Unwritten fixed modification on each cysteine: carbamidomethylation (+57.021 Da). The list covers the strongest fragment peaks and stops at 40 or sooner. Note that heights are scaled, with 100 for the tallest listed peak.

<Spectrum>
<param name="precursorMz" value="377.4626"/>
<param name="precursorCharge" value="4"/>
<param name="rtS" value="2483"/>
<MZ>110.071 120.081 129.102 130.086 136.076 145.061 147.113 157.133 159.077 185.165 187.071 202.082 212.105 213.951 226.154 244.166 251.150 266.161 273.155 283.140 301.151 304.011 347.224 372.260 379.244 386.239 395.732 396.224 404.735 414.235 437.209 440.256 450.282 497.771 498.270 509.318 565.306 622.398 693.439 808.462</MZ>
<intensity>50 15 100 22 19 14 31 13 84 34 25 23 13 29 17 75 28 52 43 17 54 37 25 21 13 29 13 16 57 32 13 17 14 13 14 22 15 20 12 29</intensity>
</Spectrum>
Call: VLSGGVDAN[Deamidated]ALHKPK, probability 0.99
Modifications: deamidation on N9; Molecular formula: C66H111N19O21; Error: +0.7 ppm; Matched intensity: 81%; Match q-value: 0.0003; Protein match: Transcription termination factor Rho (rho, A0AAI8QH47); Location: 294-308; Organism: Helicobacter cinaedi; Precursor neutral mass: 1505.821 Da; Stretches of unproven order: V1-G5
Peak assignments: y1 147.113, y2 244.166, y3 372.260, y4 509.318, y5 622.398, y6 693.439, y6++ 347.224, y7 808.462, y7++ 404.735, y8++ 440.256, y9++ 497.771, b5 414.235, y1-H2O 129.102, y1-NH3 130.086, y2-H2O 226.154, b5-H2O 396.224, a2 185.165, a5 386.239, internal-SG 145.061, internal-DA-CO 159.077, internal-DA 187.071, internal-SGG 202.082, internal-LH 251.150, internal-HK 266.161, internal-SGGV 301.151, internal-LHK 379.244, internal-ALHK 450.282, imm. H 110.071, y9++ isotope 498.270

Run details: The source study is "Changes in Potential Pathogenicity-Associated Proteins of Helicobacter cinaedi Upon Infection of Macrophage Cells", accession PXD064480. Sample organism: Helicobacter cinaedi CCUG 18818 = ATCC BAA-847. Conditions of this sample: strain: ATCC BAA-847. Proteins were digested with trypsin. Instrument | Q Exactive HF.